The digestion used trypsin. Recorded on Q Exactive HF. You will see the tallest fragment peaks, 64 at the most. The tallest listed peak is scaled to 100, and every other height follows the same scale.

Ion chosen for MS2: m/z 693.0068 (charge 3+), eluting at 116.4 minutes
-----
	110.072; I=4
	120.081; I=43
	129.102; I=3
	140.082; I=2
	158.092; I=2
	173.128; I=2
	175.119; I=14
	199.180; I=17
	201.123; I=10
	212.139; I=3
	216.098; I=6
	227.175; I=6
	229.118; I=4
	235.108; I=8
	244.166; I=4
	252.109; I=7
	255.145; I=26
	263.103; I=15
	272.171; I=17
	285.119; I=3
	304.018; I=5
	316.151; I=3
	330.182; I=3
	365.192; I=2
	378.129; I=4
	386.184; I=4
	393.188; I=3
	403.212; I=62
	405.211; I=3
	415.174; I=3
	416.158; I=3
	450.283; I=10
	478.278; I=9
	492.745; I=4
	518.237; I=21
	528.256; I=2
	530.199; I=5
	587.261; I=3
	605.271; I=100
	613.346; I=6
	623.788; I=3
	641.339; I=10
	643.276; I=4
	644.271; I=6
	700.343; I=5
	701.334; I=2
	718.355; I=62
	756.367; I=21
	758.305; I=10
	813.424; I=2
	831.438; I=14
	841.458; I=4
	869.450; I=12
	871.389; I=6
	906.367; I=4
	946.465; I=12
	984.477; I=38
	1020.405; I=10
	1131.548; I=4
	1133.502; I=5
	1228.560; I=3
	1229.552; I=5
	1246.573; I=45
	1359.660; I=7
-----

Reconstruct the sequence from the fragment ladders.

Precursor: m/z 693.0068; charge: 3+; neutral mass: 2075.999 Da.

y series (read from the C-terminus; start 19.018, water plus a proton):
y1 175.119: +156.101 = R
y2 272.171: +97.052 = P
y3 403.212: +131.041 = M
y4 518.237: +115.025 = D
y5 605.271: +87.034 = S
y6 718.355: +113.084 = L/I
y7 831.438: +113.083 = L/I
y8 946.465: +115.027 = D
Gap from the last y ion to MH+: 1130.54 = residues left unassigned

The b ladder begins at 1.007 (a proton) and is read from the N-terminus:
b2 227.175: +226.168 = a gap consistent with L/I + L/I
b4 478.278: +251.103 = possibly H + N
b5 641.339: +163.061 = Y
b6 756.367: +115.028 = D
b7 869.450: +113.083 = L/I
b8 984.477: +115.027 = D
b9 1131.548: +147.071 = F
b10 1246.573: +115.025 = D
b11 1359.660: +113.087 = L/I

Reading, N- to C-terminus: {226.168}{251.103}YDLDFDLLSDMPR (unresolved stretches are given as masses). Each L may be isoleucine.

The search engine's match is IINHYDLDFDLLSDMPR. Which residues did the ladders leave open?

- II: calculated 226.168, observed 226.168
- NH: calculated 251.102, observed 251.103
Its calculated mass is 2075.999 Da, and the precursor gives 2075.999.

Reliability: 0.99
Annotated peaks: 605.27 = y5+; 718.36 = y6+; 403.21 = y3+; 1246.57 = b10+; 120.08 = Imm-F; 984.48 = b8+; 255.15 = y2-NH3+; 756.37 = b6+; 518.24 = y4+; 272.17 = y2+; 199.18 = a2+; 263.10 = internal DF; 175.12 = y1+; 831.44 = y7+; 946.47 = y8+; 869.45 = b7+; 450.28 = a4+; 641.34 = b5+; 201.12 = internal LS; 478.28 = b4+; 235.11 = internal DF-CO; 1359.66 = b11+; 252.11 = internal NH; 227.18 = b2+; 613.35 = a5+; 1229.55 = b10-NH3+; 530.20 = internal NHYD; 700.34 = y6-H2O+; 229.12 = internal DL; 492.75 = b8++; 378.13 = internal DFD; 1131.55 = b9+; 110.07 = Imm-H; 841.46 = a7+; 386.18 = y3-NH3+; 416.16 = internal HYD; 623.79 = b10++; 587.26 = y5-H2O+; 1228.56 = b10-H2O+; 415.17 = internal NHY; 316.15 = internal LSD; 701.33 = y6-NH3+; 528.26 = internal INHY; 173.13 = internal LS-CO; 158.09 = y1-NH3+; 365.19 = internal INH; 813.42 = y7-H2O+